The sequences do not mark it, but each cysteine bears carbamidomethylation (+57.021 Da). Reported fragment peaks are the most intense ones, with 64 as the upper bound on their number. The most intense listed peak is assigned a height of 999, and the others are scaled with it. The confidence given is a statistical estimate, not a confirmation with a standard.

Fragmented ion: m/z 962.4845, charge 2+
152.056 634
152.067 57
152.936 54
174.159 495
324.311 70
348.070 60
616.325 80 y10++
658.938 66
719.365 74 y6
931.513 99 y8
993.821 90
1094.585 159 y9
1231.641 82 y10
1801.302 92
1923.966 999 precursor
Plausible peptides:
1. LTAEFMHYVIESQSLR 0.90
Mods: none | Elemental formula: C86H134N22O26S | Calculated monoisotopic mass: 1922.9560 Da | Precursor mass error: -0.8 ppm | Explained intensity: 48% | Source protein: Pescadillo homolog (lpd-7, Q95Y89) | Position in protein: 164-179 | Species: Caenorhabditis elegans | Measured neutral mass: 1922.954 Da

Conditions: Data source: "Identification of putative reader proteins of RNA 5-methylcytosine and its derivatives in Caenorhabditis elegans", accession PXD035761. This one is from Caenorhabditis elegans. The sample: material: whole worm lysate, RNA bait pulldown; time: gravid adult; medium: NGM plates with E. coli HB101. Proteins were digested with trypsin. The mass spectrometer was Q Exactive. The peak lists were processed by MaxQuant, which moves fragments of known charge to their 1+ m/z.